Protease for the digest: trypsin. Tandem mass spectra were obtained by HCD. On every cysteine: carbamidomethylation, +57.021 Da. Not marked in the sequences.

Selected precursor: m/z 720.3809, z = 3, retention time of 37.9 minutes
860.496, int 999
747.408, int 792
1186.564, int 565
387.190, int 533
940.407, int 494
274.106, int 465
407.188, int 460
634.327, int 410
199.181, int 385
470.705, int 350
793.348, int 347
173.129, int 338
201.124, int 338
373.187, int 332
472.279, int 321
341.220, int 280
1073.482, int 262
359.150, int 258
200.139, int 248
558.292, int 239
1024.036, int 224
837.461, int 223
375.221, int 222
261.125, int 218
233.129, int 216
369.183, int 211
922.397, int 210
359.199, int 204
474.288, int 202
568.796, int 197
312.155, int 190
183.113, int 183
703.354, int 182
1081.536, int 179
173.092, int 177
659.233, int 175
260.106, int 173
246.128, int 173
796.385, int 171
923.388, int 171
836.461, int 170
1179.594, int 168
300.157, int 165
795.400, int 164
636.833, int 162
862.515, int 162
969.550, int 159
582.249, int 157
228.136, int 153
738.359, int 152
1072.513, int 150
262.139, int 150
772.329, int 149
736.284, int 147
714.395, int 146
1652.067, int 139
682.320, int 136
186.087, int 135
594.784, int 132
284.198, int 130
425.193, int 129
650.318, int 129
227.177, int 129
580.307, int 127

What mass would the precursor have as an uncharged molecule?
The calculation (m/z − 1.00728) × 3 returns 2158.121 Da.

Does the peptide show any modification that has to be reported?
No reportable modification.

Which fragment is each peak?
262.14 y(2), 375.22 y(3), 474.29 y(4), 634.33 y(5), 747.41 y(6), 860.50 y(7), 201.12 b(2), 682.32 b(6), 795.40 b(7), 1072.51 b(9), 1186.56 b(10), 650.32 b(11)^2+, 183.11 b(2)-H2O, 312.16 b(3)-H2O, 173.13 a(2), 341.22 int. NIL

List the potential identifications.
* ISENTHLYNNILLCVIDK: 0.99

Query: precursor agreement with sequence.
With a calculated m/z of 720.3770, the error comes to +5.4 ppm.

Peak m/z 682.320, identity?
mz=682.320; ion=b(6); description=the first 6 residues (ISENTH), charge 1+